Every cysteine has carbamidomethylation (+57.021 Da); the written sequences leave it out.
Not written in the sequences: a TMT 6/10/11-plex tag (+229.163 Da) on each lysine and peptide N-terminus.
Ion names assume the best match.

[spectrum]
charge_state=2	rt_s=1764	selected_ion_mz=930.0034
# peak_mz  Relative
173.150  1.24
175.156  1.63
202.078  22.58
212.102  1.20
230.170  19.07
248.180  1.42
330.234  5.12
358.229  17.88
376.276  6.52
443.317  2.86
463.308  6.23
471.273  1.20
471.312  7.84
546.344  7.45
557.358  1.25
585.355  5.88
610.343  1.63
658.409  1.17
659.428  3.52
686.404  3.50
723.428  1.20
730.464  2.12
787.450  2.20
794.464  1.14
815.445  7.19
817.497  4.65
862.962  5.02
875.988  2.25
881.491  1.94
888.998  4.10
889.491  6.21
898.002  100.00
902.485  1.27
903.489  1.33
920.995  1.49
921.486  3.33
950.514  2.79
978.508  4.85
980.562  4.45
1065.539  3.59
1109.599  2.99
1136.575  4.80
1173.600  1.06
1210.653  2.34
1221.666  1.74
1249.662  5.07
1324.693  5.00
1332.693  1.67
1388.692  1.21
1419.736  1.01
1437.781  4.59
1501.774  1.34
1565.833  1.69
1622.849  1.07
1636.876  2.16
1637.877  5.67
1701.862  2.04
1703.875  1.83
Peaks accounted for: 376.28 [y1 +K]; 463.31 [y2 +S]; 610.34 [y3 +M(ox)]; 723.43 [y4 +L]; 794.46 [y5 +A]; 881.49 [y6 +S]; 1173.60 [y8 +EY]; 1388.69 [y10 +NT]; 1501.77 [y11 +I]; 358.23 [b1 +Q]; 471.31 [b2 +I]; 585.36 [b3 +N]; 686.40 [b4 +T]; 815.45 [b5 +E]; 978.51 [b6 +Y]; 1065.54 [b7 +S]; 1136.58 [b8 +A]; 1249.66 [b9 +L]; 546.34 [y3-64]; 659.43 [y4-64]; 730.46 [y5-64]; 817.50 [y6-64]; 980.56 [y7-64]; 1109.60 [y8-64]; 1210.65 [y9-64]; 1324.69 [y10-64]; 1437.78 [y11-64]; 1332.69 [b10-64]; 1419.74 [b11-64]; 330.23 [a1]; 443.32 [a2]; 557.36 [a3]; 658.41 [a4]; 787.45 [a5]; 950.51 [a6]; 1221.67 [a9]; 898.00 [p-64^2]; 921.00 [p-18^2]; 921.49 [p-17^2]; 230.17 [cleaved tag]
Possible sequences:
- QINTEYSALM(ox)SK	near certain, 99%
Mods: oxidation on M10
Elemental formula: C75[13C]8H137N17[15N]2O26S
Theoretical neutral mass: 1857.9912 Da
Share of listed intensity explained: 80%
Backbone bonds with an ion: 11 of 11

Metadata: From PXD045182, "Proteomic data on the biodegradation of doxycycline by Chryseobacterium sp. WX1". Sample species: Chryseobacterium sp. P567. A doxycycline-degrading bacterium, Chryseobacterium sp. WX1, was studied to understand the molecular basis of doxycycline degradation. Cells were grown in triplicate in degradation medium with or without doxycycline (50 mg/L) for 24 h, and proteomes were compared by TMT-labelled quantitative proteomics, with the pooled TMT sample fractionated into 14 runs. Digestion of the proteins employed trypsin. Instrument = Orbitrap Exploris 480; fragmentation = HCD.